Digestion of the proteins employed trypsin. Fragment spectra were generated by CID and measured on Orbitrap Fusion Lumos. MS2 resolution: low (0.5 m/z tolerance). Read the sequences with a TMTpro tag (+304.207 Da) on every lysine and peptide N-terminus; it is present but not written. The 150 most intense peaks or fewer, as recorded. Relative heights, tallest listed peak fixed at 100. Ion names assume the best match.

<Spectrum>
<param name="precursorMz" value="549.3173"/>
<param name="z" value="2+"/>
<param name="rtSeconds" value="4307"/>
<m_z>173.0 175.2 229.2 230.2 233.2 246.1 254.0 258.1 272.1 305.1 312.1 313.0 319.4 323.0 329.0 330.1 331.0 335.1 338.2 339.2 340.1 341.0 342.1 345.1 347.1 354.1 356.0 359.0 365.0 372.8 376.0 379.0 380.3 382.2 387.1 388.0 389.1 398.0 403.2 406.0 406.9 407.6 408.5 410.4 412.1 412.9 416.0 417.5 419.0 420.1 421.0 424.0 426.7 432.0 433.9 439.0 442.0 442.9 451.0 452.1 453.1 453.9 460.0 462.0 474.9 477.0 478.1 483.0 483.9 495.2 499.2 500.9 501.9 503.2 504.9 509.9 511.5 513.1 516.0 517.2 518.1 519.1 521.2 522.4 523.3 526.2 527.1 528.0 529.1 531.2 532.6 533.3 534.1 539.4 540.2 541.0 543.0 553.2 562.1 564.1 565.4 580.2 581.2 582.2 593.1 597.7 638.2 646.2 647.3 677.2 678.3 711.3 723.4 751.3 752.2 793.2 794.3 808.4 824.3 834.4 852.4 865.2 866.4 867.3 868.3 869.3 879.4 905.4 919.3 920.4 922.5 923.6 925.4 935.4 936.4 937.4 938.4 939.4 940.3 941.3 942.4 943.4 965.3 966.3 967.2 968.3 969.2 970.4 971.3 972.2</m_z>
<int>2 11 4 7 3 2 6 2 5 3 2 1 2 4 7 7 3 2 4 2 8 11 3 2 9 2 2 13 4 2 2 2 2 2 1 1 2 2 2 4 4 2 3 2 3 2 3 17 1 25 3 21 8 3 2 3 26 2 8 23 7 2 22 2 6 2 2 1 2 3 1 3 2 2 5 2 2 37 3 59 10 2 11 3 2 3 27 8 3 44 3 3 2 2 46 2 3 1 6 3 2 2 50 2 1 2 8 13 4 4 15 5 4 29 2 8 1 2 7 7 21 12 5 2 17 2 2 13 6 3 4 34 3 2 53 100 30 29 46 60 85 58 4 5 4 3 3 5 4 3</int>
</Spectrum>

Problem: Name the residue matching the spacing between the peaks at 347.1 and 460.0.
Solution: Subtraction gives 112.9, which matches the residue mass of leucine or isoleucine (L/I) (113.1).

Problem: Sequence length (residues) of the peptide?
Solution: Number of residues: 7.

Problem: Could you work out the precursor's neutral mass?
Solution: Computed: 1096.620 Da. Method: (m/z − 1.00728) × 2.

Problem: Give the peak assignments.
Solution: 329.0 y3-H2O, 347.1 y3, 424.0 a1, 452.1 b1, 453.1 b1 isotope, 460.0 y4, 517.2 y5, 518.1 y5 isotope, 540.2 p-H2O^2, 581.2 b2, 582.2 b2 isotope, 638.2 b3, 646.2 y6, 647.3 y6 isotope, 751.3 b4, 752.2 b4 isotope, 834.4 b5-H2O, 852.4 b5, 905.4 b6-H2O

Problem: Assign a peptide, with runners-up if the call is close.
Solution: FEGLTAR (near certain)

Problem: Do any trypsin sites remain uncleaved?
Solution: No missed cleavages.

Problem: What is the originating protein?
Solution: Serine/threonine-protein kinase 38 (STK38, Q15208), residues 448 to 454.